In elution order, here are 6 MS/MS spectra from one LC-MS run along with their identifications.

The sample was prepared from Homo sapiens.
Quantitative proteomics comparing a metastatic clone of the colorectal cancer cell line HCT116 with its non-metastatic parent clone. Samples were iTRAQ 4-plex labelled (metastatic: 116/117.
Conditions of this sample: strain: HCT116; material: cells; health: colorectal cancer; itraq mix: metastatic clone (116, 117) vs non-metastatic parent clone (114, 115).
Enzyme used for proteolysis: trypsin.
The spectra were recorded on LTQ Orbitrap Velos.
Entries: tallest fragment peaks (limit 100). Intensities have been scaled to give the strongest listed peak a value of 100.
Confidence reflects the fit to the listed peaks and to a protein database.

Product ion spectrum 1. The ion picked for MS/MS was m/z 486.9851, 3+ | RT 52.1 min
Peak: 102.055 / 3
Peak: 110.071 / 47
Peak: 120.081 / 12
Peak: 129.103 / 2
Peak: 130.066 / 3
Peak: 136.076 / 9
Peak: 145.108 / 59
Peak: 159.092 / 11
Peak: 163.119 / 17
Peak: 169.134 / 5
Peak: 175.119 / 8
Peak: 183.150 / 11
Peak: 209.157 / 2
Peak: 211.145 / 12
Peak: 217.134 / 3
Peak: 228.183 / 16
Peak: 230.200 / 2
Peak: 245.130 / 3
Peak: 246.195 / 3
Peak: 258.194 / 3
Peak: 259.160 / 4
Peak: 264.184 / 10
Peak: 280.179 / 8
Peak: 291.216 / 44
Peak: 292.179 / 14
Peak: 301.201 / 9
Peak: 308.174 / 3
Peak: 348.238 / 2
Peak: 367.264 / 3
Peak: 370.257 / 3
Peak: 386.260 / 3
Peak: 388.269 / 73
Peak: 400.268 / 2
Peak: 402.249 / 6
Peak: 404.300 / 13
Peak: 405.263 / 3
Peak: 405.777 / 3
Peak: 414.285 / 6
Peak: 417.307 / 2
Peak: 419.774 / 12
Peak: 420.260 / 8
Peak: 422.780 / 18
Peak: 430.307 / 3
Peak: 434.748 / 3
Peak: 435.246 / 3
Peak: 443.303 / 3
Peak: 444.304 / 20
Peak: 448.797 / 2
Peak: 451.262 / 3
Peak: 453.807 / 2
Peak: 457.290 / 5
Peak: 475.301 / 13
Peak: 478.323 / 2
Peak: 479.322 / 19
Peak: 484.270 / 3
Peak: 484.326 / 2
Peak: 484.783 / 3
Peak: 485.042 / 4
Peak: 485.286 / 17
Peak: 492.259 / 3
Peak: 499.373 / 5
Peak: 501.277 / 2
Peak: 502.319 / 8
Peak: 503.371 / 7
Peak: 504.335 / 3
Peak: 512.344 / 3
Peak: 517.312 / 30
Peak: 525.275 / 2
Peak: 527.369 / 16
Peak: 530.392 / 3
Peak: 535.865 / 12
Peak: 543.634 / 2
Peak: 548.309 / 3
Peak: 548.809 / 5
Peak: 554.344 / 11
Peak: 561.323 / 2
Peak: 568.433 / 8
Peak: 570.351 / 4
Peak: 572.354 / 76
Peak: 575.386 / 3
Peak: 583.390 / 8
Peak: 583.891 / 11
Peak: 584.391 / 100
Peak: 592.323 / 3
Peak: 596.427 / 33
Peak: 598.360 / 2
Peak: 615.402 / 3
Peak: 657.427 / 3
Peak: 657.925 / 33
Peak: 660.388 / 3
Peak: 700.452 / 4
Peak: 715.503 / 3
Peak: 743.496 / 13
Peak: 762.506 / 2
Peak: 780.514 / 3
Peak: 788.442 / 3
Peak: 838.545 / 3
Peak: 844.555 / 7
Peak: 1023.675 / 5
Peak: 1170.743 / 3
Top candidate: (+144.10)-FPLLK(+144.10)PSPK(+144.10)
Confidence: firm
Also possible: none found
Labelled peaks:
291.22  y1
388.27  y2
475.30  y3
572.35  y4
844.56  y5
422.78  y5 2+
479.32  y6 2+
535.87  y7 2+
584.39  y8 2+
292.18  b1
502.32  b3
615.40  b4
444.30  b5 2+
370.26  y2-H2O
457.29  y3-H2O
554.34  y4-H2O
575.39  y8-H2O 2+
264.18  a1
183.15  int PL-CO
211.15  int PL
499.37  int LLK(+144.10)
596.43  int PLLK(+144.10)
780.51  int PLLK(+144.10)PS
120.08  immonium F

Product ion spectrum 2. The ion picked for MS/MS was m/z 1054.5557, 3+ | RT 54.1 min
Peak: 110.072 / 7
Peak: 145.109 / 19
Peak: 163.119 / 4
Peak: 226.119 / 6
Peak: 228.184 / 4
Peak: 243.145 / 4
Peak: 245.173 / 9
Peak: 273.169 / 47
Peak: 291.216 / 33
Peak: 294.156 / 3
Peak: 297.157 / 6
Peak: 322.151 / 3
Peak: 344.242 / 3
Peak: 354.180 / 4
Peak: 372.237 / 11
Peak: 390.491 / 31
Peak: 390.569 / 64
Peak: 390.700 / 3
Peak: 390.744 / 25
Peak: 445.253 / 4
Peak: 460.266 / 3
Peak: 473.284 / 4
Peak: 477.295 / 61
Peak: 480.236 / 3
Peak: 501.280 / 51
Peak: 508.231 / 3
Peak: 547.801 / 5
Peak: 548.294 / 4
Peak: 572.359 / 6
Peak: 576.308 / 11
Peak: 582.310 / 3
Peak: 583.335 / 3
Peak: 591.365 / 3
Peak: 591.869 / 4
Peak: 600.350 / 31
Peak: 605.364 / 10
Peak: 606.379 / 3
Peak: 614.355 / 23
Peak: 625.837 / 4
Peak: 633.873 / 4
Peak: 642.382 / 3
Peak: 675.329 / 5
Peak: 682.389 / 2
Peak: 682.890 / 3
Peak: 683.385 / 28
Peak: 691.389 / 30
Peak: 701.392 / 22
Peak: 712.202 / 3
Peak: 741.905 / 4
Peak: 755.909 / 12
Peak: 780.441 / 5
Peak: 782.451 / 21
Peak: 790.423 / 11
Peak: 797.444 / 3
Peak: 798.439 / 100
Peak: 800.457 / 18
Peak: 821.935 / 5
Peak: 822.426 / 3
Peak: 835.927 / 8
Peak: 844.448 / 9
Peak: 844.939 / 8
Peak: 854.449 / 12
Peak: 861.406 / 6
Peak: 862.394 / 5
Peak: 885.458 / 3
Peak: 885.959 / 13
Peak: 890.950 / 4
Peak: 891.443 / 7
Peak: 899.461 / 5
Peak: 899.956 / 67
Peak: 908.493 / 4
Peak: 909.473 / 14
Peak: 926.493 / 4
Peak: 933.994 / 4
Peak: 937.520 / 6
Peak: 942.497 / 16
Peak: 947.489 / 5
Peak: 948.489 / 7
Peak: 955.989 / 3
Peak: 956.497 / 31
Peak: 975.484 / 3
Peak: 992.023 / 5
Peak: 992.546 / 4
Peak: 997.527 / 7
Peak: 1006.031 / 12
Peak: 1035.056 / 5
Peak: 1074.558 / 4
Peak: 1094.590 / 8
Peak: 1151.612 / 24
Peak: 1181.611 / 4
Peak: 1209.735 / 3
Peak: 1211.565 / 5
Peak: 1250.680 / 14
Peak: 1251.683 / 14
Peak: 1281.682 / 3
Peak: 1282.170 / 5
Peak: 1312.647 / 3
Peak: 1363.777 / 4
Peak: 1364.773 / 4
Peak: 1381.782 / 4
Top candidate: (+144.10)-QVEVTVHK(+144.10)GDEC(+57.02)QLVGPAQPSHWK(+144.10)
Confidence: firm
Also possible: none found
Labelled peaks:
291.22  y1
477.30  y2
614.36  y3
798.44  y5
926.49  y6
997.53  y7
1094.59  y8
547.80  y8 2+
1151.61  y9
576.31  y9 2+
1250.68  y10
625.84  y10 2+
1363.78  y11
682.39  y11 2+
890.95  y14 2+
1181.61  y18 2+
273.17  b1
372.24  b2
501.28  b3
600.35  b4
701.39  b5
800.46  b6
937.52  b7
1209.74  b8
605.36  b8 2+
633.87  b9 2+
1381.78  b10
691.39  b10 2+
755.91  b11 2+
835.93  b12 2+
899.96  b13 2+
956.50  b14 2+
1006.03  b15 2+
460.27  y2-NH3
908.49  y6-H2O
909.47  y6-NH3
683.39  b5-H2O
782.45  b6-H2O
891.44  b13-NH3 2+
947.49  b14-H2O 2+
1074.56  b17-NH3 2+
245.17  a1
344.24  a2
473.28  a3
226.12  int QP
297.16  int PAQ
322.15  int PSH
354.18  int GPAQ
445.25  int K(+144.10)GD
508.23  int PSHW
582.31  int HK(+144.10)GD
110.07  immonium H
145.11  tag ion
682.89  y11 2+ iso1
1251.68  y10 iso1
1364.77  y11 iso1

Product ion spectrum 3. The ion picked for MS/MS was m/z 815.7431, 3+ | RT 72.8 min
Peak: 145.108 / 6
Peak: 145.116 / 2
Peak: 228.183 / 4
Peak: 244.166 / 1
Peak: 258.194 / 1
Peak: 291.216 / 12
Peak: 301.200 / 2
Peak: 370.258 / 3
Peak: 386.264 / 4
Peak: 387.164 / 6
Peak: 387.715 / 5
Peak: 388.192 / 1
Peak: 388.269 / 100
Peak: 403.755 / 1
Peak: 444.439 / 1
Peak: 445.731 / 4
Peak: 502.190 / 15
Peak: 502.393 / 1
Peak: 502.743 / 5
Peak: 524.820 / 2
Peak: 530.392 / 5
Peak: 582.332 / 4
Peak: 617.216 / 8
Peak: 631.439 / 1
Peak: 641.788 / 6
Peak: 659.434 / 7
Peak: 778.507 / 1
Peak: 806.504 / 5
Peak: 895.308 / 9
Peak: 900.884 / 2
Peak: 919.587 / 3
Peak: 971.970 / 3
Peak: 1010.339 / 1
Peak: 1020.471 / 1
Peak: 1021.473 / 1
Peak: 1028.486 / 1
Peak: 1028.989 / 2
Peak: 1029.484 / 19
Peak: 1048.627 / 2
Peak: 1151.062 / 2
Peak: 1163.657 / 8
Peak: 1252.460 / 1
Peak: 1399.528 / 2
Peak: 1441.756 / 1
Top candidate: (+144.10)-LK(+144.10)EFLEDYDDDRDDPK(+144.10)
Confidence: firm
Also possible: none found
Labelled peaks:
291.22  y1
388.27  y2
387.72  y5 2+
502.74  y7 2+
641.79  y9 2+
258.19  b1
530.39  b2
659.43  b3
806.50  b4
403.76  b4 2+
919.59  b5
1048.63  b6
524.82  b6 2+
1163.66  b7
582.33  b7 2+
1441.76  b9
971.97  b13 2+
1029.48  b14 2+
370.26  y2-H2O
1020.47  b14-H2O 2+
502.39  a2
631.44  a3
778.51  a4
387.16  int DDR
502.19  int DDDR
145.11  tag ion

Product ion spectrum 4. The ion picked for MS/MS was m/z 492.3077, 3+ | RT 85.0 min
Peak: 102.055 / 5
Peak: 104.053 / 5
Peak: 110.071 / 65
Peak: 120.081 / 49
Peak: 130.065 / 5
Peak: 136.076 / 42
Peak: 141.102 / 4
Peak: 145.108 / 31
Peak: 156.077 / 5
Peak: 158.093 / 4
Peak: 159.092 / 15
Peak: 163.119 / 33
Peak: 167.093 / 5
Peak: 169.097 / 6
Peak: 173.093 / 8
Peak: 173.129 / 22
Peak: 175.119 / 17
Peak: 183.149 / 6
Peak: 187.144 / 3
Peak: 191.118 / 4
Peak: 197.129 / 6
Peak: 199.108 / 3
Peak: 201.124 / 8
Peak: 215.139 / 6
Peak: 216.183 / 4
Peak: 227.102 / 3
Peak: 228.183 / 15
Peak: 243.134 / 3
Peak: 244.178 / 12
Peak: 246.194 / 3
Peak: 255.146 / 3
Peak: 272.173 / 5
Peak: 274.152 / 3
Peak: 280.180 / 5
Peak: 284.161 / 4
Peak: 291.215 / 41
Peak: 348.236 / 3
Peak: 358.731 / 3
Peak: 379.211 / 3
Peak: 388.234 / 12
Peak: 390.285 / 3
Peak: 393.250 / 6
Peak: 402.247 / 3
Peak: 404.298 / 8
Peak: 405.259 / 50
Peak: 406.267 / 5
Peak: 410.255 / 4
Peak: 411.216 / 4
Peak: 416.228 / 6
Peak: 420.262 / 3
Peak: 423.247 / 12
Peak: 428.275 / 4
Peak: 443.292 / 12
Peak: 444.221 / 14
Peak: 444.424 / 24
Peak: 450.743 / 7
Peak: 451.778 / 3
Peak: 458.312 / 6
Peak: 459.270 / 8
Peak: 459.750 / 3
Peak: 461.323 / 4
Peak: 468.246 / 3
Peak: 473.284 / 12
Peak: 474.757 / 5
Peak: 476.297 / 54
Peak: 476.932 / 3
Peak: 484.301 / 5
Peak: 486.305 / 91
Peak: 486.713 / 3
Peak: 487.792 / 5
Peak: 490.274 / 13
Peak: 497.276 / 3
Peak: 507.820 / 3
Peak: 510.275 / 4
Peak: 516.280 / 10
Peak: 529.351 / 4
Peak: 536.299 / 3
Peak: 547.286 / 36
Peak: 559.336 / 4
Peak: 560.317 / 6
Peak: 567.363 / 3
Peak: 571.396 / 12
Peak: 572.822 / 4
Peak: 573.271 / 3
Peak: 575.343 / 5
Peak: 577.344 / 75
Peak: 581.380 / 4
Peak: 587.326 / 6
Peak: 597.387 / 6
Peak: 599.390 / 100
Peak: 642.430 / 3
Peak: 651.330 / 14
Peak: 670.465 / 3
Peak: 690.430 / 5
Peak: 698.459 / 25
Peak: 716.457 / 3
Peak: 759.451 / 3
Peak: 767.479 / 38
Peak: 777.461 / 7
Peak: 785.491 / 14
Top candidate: (+144.10)-VLELVSITANK(+144.10)
Confidence: firm
Also possible: none found
Labelled peaks:
291.22  y1
405.26  y2
476.30  y3
577.34  y4
690.43  y5
777.46  y6
244.18  b1
486.31  b3
599.39  b4
698.46  b5
785.49  b6
388.23  y2-NH3
459.27  y3-NH3
559.34  y4-H2O
560.32  y4-NH3
759.45  y6-H2O
581.38  b4-H2O
767.48  b6-H2O
216.18  a1
458.31  a3
571.40  a4
670.47  a5
173.09  int TA
173.13  int SI-CO
187.14  int IT-CO
197.13  int IT-H2O
201.12  int SI
215.14  int IT
243.13  int LE
102.06  immonium E

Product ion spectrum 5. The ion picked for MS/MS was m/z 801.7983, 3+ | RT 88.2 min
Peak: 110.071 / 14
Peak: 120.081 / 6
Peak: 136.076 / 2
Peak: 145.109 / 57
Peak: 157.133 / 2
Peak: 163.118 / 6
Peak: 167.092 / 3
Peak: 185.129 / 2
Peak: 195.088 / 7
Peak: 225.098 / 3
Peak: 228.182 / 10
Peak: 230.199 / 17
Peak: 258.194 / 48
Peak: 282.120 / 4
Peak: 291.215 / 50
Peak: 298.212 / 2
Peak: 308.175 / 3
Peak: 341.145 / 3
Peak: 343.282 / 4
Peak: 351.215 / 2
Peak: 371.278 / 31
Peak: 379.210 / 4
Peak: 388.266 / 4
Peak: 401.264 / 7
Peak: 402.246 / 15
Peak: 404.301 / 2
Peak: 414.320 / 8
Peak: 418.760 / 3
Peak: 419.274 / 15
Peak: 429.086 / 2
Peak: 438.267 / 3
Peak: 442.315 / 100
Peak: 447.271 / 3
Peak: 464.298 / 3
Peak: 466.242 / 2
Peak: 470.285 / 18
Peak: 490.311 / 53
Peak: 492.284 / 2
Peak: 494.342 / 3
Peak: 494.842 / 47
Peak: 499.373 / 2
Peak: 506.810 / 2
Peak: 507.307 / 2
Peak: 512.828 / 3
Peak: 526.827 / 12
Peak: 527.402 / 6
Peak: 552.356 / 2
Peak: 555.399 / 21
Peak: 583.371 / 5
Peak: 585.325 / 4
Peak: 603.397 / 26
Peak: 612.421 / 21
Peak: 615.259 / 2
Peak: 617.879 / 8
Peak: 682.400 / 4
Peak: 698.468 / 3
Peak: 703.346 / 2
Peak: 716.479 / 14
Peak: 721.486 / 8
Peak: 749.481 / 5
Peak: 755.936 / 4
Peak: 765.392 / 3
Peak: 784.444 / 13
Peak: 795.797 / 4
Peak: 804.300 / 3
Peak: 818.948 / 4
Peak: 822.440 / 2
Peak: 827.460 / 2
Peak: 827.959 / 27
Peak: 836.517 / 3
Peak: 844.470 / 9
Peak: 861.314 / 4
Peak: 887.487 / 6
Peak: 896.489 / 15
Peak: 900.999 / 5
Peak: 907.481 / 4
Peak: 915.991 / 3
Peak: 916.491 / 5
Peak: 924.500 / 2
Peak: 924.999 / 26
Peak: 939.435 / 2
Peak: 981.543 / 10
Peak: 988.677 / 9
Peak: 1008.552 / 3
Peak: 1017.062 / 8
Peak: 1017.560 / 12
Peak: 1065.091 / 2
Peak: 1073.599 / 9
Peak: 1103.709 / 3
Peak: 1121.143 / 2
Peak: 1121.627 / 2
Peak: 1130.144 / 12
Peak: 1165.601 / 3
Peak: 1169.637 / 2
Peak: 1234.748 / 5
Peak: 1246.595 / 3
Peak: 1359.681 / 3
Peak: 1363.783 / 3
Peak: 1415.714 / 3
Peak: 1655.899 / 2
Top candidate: (+144.10)-IIALGHSGFEMDK(+144.10)LIAQK(+144.10)
Confidence: firm
Also possible: none found
Labelled peaks:
291.22  y1
419.27  y2
490.31  y3
603.40  y4
716.48  y5
988.68  y6
494.84  y6 2+
1103.71  y7
552.36  y7 2+
1234.75  y8
617.88  y8 2+
1363.78  y9
682.40  y9 2+
755.94  y10 2+
784.44  y11 2+
827.96  y12 2+
896.49  y13 2+
925.00  y14 2+
981.54  y15 2+
1017.06  y16 2+
1073.60  y17 2+
258.19  b1
371.28  b2
442.32  b3
555.40  b4
612.42  b5
749.48  b6
836.52  b7
418.76  b7 2+
447.27  b8 2+
1169.64  b10
585.33  b10 2+
1415.71  b12
901.00  b14 2+
401.26  y2-H2O
402.25  y2-NH3
818.95  y12-H2O 2+
887.49  y13-H2O 2+
915.99  y14-H2O 2+
916.49  y14-NH3 2+
1008.55  y16-NH3 2+
1065.09  y17-NH3 2+
438.27  b8-H2O 2+
230.20  a1
343.28  a2
414.32  a3
527.40  a4
721.49  a6
795.80  precursor-H2O 3+
157.13  int IA-CO
167.09  int GH-CO
185.13  int IA
195.09  int GH
225.10  int HS
282.12  int GHS
298.21  int IAL
308.18  int LGH
379.21  int ALGH
499.37  int K(+144.10)LI
110.07  immonium H
120.08  immonium F
145.11  tag ion
1017.56  y16 2+ iso1

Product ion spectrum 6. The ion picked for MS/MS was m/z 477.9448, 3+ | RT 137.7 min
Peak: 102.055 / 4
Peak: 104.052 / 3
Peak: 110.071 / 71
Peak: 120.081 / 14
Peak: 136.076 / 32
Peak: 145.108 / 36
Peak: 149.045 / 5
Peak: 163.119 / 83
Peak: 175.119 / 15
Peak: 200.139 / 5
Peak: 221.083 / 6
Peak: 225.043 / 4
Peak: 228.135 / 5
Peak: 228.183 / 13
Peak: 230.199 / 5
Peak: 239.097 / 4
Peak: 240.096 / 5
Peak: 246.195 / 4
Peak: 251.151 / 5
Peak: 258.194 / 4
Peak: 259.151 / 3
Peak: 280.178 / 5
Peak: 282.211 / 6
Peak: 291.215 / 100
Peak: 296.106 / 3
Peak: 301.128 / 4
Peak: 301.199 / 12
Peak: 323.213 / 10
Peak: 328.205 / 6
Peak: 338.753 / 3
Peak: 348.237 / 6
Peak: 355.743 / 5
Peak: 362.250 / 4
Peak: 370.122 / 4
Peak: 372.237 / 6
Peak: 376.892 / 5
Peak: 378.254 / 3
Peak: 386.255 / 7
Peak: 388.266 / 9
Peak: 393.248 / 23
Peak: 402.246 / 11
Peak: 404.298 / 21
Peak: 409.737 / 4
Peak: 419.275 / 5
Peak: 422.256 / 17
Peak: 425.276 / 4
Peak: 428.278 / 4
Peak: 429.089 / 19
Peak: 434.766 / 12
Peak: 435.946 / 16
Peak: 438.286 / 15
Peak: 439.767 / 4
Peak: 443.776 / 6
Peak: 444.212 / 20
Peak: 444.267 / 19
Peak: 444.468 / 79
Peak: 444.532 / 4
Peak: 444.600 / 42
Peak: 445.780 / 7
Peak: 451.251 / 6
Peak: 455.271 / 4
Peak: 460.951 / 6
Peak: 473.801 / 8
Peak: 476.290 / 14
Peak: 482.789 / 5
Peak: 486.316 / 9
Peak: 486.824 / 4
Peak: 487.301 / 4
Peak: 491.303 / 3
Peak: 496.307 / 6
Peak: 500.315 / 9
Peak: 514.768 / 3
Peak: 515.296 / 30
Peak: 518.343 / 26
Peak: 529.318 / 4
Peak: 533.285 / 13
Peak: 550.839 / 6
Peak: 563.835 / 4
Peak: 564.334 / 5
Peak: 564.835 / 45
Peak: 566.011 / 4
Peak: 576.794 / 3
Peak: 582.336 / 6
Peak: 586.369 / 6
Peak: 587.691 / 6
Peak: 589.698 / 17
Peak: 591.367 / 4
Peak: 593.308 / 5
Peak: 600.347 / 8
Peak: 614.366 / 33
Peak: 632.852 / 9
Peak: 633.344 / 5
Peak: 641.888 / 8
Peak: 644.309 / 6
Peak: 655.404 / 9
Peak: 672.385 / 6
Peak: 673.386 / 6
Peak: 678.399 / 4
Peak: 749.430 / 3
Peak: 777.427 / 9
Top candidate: (+144.10)-IGAEVYHNLK(+144.10)
Confidence: firm
Also possible: none found
Labelled peaks:
291.22  y1
404.30  y2
518.34  y3
655.40  y4
328.21  y4 2+
409.74  y5 2+
258.19  b1
386.26  b3
515.30  b4
614.37  b5
777.43  b6
514.77  b8 2+
230.20  a1
487.30  a4
586.37  a5
749.43  a6
102.06  immonium E
110.07  immonium H
136.08  immonium Y
145.11  tag ion